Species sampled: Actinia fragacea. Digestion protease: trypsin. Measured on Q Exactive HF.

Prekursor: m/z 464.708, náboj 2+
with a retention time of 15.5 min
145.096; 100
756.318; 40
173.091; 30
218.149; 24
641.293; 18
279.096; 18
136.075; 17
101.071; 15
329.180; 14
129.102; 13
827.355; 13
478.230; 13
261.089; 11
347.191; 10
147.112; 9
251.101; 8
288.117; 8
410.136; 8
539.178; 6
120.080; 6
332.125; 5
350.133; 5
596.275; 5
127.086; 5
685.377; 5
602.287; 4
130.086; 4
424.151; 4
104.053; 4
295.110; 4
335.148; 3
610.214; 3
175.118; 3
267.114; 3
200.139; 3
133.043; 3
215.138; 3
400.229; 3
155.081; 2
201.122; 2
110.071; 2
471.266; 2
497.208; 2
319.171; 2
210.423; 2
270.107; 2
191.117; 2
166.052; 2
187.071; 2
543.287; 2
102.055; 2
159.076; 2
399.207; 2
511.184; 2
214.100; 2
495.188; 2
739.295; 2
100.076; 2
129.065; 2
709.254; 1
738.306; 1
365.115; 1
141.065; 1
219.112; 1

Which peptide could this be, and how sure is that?
TADYMEAK, probability 99%

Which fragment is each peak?
  147.112 y1
  218.149 y2
  347.191 y3
  478.230 y4
  641.293 y5
  756.318 y6
  827.355 y7
  173.091 b2
  288.117 b3
  129.102 y1-H2O
  130.086 y1-NH3
  200.139 y2-H2O
  201.122 y2-NH3
  329.180 y3-H2O
  738.306 y6-H2O
  739.295 y6-NH3
  155.081 b2-H2O
  270.107 b3-H2O
  145.096 a2
  159.076 int(AD-CO)
  187.071 int(AD)
  251.101 int(DY-CO)
  261.089 int(ME)
  267.114 int(YM-CO)
  279.096 int(DY)
  295.110 int(YM)
  332.125 int(MEA)
  350.133 int(ADY)
  410.136 int(DYM)
  424.151 int(YME)
  495.188 int(YMEA)
  539.178 int(DYME)
  102.055 Imm-E
  104.053 Imm-M
  136.075 Imm-Y

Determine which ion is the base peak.
Ion: a2. m/z: 145.096. Corresponds to the first 2 residues (TA), charge 1+, minus CO.